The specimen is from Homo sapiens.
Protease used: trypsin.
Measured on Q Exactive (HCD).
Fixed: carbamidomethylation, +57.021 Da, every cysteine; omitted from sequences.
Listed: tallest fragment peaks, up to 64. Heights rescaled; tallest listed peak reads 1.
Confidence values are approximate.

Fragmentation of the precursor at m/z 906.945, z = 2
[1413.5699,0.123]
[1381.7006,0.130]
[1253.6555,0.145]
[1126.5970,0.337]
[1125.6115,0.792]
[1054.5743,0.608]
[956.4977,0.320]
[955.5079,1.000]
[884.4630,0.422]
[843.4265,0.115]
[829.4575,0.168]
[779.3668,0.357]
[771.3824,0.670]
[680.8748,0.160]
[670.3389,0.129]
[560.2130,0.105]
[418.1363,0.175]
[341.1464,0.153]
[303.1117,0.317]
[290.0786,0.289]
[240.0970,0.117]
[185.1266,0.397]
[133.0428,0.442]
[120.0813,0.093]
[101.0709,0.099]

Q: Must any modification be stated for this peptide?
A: Yes, it has a heavy SILAC label on R16.

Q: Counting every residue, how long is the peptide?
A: It contains 16 residues.

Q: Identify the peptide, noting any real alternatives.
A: AACEQQAVALTLQEDR[+10.0083], probability 0.99

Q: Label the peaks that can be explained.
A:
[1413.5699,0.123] none
[1381.7006,0.130] none
[1253.6555,0.145] none
[1126.5970,0.337] none
[1125.6115,0.792] y10
[1054.5743,0.608] y9
[956.4977,0.320] none
[955.5079,1.000] y8
[884.4630,0.422] y7
[843.4265,0.115] none
[829.4575,0.168] none
[779.3668,0.357] none
[771.3824,0.670] y6
[680.8748,0.160] none
[670.3389,0.129] y5
[560.2130,0.105] b5
[418.1363,0.175] internal-CEQ
[341.1464,0.153] none
[303.1117,0.317] b3
[290.0786,0.289] internal-CE
[240.0970,0.117] none
[185.1266,0.397] y1
[133.0428,0.442] C(cam) immonium
[120.0813,0.093] none
[101.0709,0.099] Q immonium